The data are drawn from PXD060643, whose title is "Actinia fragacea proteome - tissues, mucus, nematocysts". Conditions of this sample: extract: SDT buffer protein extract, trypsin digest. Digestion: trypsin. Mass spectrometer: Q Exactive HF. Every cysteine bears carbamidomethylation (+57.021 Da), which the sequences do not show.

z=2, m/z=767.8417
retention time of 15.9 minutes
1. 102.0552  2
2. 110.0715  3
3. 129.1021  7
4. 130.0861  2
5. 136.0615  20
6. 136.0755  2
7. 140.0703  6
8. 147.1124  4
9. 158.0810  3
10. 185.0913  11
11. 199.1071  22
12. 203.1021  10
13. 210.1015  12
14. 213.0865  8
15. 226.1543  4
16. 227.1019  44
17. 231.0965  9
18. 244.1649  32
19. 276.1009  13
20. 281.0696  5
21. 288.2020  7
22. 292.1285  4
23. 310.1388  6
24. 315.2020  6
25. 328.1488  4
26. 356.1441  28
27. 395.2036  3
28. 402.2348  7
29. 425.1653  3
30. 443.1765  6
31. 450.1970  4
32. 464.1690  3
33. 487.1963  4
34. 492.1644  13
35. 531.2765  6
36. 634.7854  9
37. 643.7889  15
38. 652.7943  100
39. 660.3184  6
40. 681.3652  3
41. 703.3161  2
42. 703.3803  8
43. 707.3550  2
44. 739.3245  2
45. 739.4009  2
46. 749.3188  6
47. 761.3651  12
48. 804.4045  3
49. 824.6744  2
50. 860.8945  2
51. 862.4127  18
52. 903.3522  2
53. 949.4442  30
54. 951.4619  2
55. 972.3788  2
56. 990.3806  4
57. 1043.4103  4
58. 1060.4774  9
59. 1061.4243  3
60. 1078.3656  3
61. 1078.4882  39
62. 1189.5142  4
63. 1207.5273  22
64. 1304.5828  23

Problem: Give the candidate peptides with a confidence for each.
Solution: ETPEESTTEESAPK
Reliability: near certain
Other contenders: -

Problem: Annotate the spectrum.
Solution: a1 at 102.06; y1-H2O at 129.10; y1-NH3 at 130.09; y1 at 147.11; int TP at 199.11; a2 at 203.10; b2-H2O at 213.09; y2-H2O at 226.15; int PE at 227.10; b2 at 231.10; y2 at 244.16; b3-H2O at 310.14; y3 at 315.20; b3 at 328.15; int PEE at 356.14; y4 at 402.23; int PEES at 443.18; y5 at 531.28; y12-H2O++ at 643.79; y12++ at 652.79; y6 at 660.32; y13++ at 703.32; y7 at 761.37; y8 at 862.41; y9 at 949.44; y10-H2O at 1060.48; y10 at 1078.49; y11-H2O at 1189.51; y11 at 1207.53; y12 at 1304.58

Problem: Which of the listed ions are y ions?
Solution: y1, y2, y3, y4, y5, y6, y7, y8, y9, y10, y11, y12 and y13.

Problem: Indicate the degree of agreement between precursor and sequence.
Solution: The computed m/z is 767.8414; the error is therefore +0.4 ppm.